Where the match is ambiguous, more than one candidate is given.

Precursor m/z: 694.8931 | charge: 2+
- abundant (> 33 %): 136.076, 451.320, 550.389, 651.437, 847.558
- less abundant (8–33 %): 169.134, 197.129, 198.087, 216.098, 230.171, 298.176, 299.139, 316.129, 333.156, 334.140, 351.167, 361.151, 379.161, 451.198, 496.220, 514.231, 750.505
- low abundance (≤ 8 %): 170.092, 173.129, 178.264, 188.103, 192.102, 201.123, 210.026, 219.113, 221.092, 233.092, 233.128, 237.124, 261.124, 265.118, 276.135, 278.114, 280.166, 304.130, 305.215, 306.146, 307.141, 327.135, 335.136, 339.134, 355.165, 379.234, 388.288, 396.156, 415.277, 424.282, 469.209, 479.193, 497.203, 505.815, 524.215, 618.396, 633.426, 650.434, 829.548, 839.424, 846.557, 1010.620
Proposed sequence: GGTYYPVTVK(tmtpro)
Probability correct: 99%
Chemical formula: C59[13C]7H102N12[15N]2O18; Error: +3.2 ppm; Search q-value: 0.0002; Protein match: Methylcrotonoyl-CoA carboxylase beta chain, mitochondrial (Mccc2, Q3ULD5); Residues: 142-151; Observed mass: 1387.772 Da
Matched peaks:
Imm-Y 136.076
PV-CO internal 169.134
VT-CO internal 173.129
a3 188.103
PV internal 197.129
b3-H2O 198.087
VT internal 201.123
b3 216.098
YP-CO internal 233.128
TY-CO internal 237.124
YP internal 261.124
TY internal 265.118
PVT-H2O internal 280.166
PVT internal 298.176
YY-CO internal 299.139
whole tag 305.215
YY internal 327.135
a4 351.167
b4-H2O 361.151
b4 379.161
y5-H2O(2+) 415.277
y5(2+) 424.282
y1 451.320
y6(2+) 505.815
b5-H2O 524.215
y2 550.389
y3-H2O 633.426
y3 651.437
y4 750.505
y5-H2O 829.548
y5 847.558
y6 1010.620

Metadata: Sample species: Mus musculus. The protease used was trypsin. The spectra come from Orbitrap Fusion Lumos, and fragmentation was by HCD.